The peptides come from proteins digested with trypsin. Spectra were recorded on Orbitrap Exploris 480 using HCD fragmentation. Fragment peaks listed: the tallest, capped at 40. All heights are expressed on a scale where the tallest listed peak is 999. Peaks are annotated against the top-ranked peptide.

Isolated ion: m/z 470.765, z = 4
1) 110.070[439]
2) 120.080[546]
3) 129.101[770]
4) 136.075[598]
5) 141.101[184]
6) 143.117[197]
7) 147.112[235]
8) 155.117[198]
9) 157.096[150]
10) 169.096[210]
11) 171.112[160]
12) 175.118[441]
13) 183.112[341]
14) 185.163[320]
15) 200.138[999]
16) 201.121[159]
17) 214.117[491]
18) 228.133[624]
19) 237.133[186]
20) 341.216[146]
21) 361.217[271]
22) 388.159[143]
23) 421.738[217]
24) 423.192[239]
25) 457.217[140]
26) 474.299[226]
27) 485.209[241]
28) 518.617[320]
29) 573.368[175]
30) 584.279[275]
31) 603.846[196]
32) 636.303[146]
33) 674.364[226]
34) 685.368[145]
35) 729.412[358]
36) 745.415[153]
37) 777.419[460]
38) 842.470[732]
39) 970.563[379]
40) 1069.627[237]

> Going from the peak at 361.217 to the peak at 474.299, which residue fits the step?
The separation is 113.082, consistent with leucine or isoleucine (L/I) at residue mass 113.084.

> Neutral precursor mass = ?
The expression (m/z − 1.00728) × 4 evaluates to 1879.031 Da.

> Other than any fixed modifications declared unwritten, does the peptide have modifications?
The answer is no.

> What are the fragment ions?
int. NI-CO	200.138
y8	842.470
int. NI	228.133
imm Y	136.075
b2	214.117
y14²⁺	777.419
y1	175.118
imm H	110.070
y9	970.563
int. IS-H2O	183.112
y14³⁺	518.617
int. PSYHV	584.279
y3	361.217
int. PSYH	485.209
y10	1069.627
y4	474.299
y8²⁺	421.738
y11²⁺	603.846
int. HV	237.133
y5	573.368
int. IS	201.121
y7	745.415
int. SYH	388.159

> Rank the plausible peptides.
1) VNIPSYHVKPGDVISVR (confidence 99%)

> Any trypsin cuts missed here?
No missed sites.

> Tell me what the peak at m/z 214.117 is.
m/z 214.117 is b2: the first 2 residues (VN), charge 1+.